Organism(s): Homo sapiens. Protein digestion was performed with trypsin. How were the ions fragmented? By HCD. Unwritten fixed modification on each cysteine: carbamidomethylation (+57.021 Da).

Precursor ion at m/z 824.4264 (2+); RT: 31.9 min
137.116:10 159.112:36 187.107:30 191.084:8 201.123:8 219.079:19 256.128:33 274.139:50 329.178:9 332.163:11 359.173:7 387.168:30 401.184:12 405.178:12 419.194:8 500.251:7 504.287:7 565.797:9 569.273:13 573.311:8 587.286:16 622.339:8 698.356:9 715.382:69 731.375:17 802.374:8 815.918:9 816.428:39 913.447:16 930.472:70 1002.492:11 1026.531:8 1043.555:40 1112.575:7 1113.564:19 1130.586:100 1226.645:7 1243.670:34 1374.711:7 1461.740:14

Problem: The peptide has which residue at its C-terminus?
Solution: Lysine, K.

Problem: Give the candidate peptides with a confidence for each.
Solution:
#1 SVSMLSLNTPNSNRK: 0.99

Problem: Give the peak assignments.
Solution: 159.11 [a2], 187.11 [b2], 191.08 [SM-CO internal], 201.12 [LS internal], 219.08 [SM internal], 256.13 [b3-H2O], 274.14 [b3], 329.18 [LNT internal], 332.16 [SML internal], 387.17 [b4-H2O], 405.18 [b4], 419.19 [SMLS internal], 500.25 [b5-H2O], 504.29 [y4], 565.80 [y10²⁺], 569.27 [PNSNR internal], 587.29 [b6-H2O], 622.34 [y11²⁺], 698.36 [y6-NH3], 715.38 [y6], 731.38 [y13²⁺], 815.92 [p-NH3²⁺], 816.43 [y7], 913.45 [y8-NH3], 930.47 [y8], 1026.53 [y9-NH3], 1043.56 [y9], 1112.58 [y10-H2O], 1113.56 [y10-NH3], 1130.59 [y10], 1226.65 [y11-NH3], 1243.67 [y11], 1374.71 [y12], 1461.74 [y13]

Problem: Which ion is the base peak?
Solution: m/z 1130.586 is labelled y10, which refers to the last 10 residues (SLNTPNSNRK), charge 1+.

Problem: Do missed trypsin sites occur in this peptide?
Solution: 1 in total, after R14.